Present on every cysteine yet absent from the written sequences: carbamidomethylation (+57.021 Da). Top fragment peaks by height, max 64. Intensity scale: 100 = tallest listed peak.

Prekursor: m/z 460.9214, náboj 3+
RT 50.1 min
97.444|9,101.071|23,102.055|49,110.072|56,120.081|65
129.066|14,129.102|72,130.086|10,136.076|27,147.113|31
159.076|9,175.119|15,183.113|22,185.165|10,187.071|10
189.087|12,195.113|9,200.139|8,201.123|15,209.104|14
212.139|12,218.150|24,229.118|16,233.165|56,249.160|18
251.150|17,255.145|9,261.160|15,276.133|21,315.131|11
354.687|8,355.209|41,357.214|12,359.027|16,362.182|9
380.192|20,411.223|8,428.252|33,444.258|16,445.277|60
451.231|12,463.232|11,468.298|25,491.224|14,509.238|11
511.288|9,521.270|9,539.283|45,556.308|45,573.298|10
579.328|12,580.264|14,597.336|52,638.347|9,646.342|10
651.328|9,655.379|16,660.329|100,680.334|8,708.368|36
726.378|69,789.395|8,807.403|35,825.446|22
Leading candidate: KLDAQVQ[Deamidated]ELHAK (prob. 99%)
Mods: deamidation on Q7 | Elemental formula: C60H101N17O20 | Theoretical neutral mass: 1379.7409 Da | Precursor mass error: +1.1 ppm | Cleavages seen: 9 of 11 | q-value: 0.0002 | Protein match: Myosin-10 (Myh10, Q61879) | Organism: Mus musculus | Neutral mass: 1379.742 Da | Order not fixed by the main ion series: K1-D3
Peaks accounted for: 129.102 [y1-H2O] | 726.378 [y6] | 110.072 [imm. H] | 597.336 [y5] | 102.055 [imm. E] | 539.283 [b5-NH3] | 556.308 [b5] | 355.209 [y3] | 708.368 [y6-H2O] | 428.252 [b4] | 147.113 [y1] | 468.298 [y4] | 218.150 [y2] | 101.071 [imm. Q] | 825.446 [y7] | 380.192 [internal-ELH] | 655.379 [b6] | 201.123 [y2-NH3] | 451.231 [internal-ELHA] | 579.328 [y5-H2O] | 357.214 [b3] | 509.238 [internal-Q[Deamidated]ELH] | 315.131 [internal-DAQ] | 130.086 [y1-NH3] | 573.298 [b10-H2O 2+] | 638.347 [b6-NH3] | 362.182 [internal-ELH-H2O] | 354.687 [y6-H2O 2+] | 200.139 [y2-H2O] | 411.223 [b4-NH3]

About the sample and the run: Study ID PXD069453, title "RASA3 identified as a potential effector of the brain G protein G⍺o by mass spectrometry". The biological source of the sample is Mus musculus. Experimental condition: material: whole brain lysate immunoprecipitate; treatment: anti-Gαo IP, GDP; dose: 100 µM nucleotide; extract: gel plug in-gel tryptic digest. The digest was prepared with trypsin. Acquisition details: instrument Q Exactive Plus, fragmentation HCD.